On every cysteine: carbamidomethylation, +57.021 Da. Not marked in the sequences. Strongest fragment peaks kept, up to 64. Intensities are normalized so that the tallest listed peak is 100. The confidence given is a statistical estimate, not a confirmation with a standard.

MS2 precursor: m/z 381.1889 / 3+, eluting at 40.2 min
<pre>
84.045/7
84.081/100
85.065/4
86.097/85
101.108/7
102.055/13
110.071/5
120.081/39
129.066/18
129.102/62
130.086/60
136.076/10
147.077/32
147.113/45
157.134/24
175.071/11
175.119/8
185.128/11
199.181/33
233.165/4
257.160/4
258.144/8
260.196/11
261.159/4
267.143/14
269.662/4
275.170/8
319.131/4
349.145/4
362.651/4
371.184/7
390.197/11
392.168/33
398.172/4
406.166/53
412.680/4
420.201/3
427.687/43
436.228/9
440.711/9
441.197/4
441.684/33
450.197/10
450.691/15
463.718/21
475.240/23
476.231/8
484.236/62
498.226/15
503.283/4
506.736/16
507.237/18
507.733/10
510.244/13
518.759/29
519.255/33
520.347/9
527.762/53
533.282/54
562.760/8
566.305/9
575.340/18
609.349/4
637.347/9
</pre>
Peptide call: FIQ(deam)EM(ox)ESLK (unlikely); else FIQEM(ox)ESLK as its M+1 isotope (unlikely)
Explained peaks (best match): Imm-E-H2O = 84.045 | Imm-K-NH3 = 84.081 | Imm-L/I = 86.097 | Imm-K = 101.108 | Imm-E = 102.055 | Imm-F = 120.081 | y1-H2O = 129.102 | y1-NH3 = 130.086 | y1 = 147.113 | a2 = 233.165 | y2 = 260.196 | b2 = 261.159 | b3 = 390.197 | y7^2 = 441.197

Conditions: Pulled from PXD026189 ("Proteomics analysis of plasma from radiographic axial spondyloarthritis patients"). The material is from Homo sapiens. Recorded for this sample: material: depleted plasma; time: baseline; treatment: none (pre-treatment); clinical group: axial spondyloarthritis, responder. Proteolysis was carried out with trypsin. The experiment used Q Exactive HF as its mass spectrometer.